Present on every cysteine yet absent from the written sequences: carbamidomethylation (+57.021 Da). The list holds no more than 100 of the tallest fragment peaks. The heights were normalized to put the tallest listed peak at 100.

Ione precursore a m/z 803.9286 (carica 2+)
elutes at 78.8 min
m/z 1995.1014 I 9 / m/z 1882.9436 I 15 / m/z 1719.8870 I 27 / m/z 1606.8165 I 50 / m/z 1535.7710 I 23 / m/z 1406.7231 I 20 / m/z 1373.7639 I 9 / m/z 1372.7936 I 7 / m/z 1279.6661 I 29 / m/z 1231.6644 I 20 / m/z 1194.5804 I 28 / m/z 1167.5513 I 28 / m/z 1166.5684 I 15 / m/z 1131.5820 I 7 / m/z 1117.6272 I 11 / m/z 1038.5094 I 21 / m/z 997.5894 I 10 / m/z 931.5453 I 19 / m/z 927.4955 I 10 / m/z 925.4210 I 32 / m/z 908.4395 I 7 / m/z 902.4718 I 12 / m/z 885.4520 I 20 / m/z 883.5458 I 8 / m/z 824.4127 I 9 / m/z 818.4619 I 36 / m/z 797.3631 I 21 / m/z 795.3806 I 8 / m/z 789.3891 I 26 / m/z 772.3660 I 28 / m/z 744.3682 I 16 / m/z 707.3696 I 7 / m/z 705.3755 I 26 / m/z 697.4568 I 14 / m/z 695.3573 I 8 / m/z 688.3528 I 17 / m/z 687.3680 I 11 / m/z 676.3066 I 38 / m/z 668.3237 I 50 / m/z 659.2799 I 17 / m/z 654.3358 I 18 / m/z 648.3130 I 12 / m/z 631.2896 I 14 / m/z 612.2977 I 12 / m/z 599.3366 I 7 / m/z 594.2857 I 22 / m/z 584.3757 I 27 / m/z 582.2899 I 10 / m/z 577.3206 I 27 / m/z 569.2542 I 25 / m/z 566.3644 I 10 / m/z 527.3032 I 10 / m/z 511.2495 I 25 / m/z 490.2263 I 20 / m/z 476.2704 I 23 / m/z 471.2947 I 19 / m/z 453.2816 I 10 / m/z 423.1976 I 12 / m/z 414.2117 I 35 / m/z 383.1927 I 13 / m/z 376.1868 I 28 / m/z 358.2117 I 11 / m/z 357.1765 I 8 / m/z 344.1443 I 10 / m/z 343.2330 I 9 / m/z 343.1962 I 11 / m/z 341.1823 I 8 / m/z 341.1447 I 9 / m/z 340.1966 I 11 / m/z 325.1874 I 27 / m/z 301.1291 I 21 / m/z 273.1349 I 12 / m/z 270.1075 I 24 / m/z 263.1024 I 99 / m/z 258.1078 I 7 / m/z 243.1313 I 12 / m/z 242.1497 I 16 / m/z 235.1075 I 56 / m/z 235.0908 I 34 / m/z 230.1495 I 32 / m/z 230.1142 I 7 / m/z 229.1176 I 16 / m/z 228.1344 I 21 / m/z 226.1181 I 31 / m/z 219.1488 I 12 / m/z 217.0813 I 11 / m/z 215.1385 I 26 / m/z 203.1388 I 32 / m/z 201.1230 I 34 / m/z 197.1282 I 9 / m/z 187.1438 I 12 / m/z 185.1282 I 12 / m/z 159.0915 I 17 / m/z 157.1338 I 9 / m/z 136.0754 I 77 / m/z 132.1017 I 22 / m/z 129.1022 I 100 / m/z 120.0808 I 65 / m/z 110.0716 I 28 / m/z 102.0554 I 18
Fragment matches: 120.0808 -> imm. F, 159.0915 -> imm. W, 217.0813 -> y2-H2O+, 235.0908 -> y2+, 235.1075 -> a2+, 263.1024 -> b2+, 325.1874 -> internal IQT-H2O, 343.1962 -> internal IQT, 343.2330 -> internal TKI, 376.1868 -> b3+, 414.2117 -> internal INW, 471.2947 -> internal IQTK, 476.2704 -> y4+, 490.2263 -> b4+, 577.3206 -> y5+, 648.3130 -> a5+, 659.2799 -> b5-NH3+, 676.3066 -> b5+, 687.3680 -> y6-H2O+, 688.3528 -> y6-NH3+, 705.3755 -> y6+, 772.3660 -> b6-NH3+, 789.3891 -> b6+, 818.4619 -> y7+, 885.4520 -> b7-NH3+, 902.4718 -> b7+, 931.5453 -> y8+, 1117.6272 -> y9+, 1131.5820 -> b9+, 1231.6644 -> y10+
Interpretation: DFINWLIQTKITD [0.99]
Calculated mass: 1605.8403 Da
Error: +1.5 ppm
Matched intensity: 37%
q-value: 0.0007
Precursor neutral mass: 1605.843 Da
Order taken from the database: D1-F2, K10-I11, T12-D13

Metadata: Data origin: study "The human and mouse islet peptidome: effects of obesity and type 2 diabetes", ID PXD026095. The study's record names Homo sapiens and Mus musculus. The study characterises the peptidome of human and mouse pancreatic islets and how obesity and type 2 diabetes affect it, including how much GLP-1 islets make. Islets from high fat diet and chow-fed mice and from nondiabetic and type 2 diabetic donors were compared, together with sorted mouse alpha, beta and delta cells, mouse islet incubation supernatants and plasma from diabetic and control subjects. Enzyme field: none; sample not digested. Spectra from Q Exactive.